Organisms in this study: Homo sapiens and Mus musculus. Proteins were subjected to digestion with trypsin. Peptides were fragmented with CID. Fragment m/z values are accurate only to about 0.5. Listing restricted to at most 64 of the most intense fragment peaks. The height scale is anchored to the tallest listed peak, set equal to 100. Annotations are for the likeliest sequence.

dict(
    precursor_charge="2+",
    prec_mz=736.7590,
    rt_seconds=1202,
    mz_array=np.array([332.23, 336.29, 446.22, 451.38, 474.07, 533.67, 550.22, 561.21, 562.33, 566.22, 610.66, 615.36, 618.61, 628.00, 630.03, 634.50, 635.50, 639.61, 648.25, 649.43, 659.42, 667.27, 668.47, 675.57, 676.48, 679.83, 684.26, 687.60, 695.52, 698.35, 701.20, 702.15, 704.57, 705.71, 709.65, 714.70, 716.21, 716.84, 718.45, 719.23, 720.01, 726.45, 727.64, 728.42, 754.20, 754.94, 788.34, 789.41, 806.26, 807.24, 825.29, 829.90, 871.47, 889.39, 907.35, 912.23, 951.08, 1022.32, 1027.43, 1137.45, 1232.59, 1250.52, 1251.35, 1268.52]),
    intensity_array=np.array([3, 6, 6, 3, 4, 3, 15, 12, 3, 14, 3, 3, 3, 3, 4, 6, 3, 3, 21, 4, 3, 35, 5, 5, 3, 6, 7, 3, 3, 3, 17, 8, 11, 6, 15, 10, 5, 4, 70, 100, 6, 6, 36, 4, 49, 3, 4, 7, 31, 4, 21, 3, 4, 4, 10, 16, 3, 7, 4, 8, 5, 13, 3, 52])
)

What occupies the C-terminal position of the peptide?
Tryptophan, symbol W.

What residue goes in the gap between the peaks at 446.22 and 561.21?
Observed difference: 114.99. Matching residue: aspartate (D). Residue mass: 115.03.

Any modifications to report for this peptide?
None.

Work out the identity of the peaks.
{"336.29": "y2+", "446.22": "b4+", "561.21": "b5+", "562.33": "b5+ isotope", "566.22": "y4+", "648.25": "b6+", "649.43": "b6+ isotope", "667.27": "y5+", "701.20": "b7-H2O+", "719.23": "b7+", "727.64": "p-H2O++", "754.20": "y6+", "788.34": "b8-H2O+", "806.26": "b8+", "825.29": "y7+", "889.39": "b9-H2O+", "907.35": "b9+", "912.23": "y8+", "1022.32": "b10+", "1027.43": "y9+", "1137.45": "b11+", "1250.52": "b12-H2O+", "1268.52": "b12+"}

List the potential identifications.
NDDTDSASTDDMW
Probability: 99%

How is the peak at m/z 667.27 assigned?
m/z 667.27 is identified as y5+, representing the last 5 residues (TDDMW), charge 1+.

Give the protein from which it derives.
Protein phosphatase 1A (Ppm1a, P49443, Mus musculus), residues 370 to 382.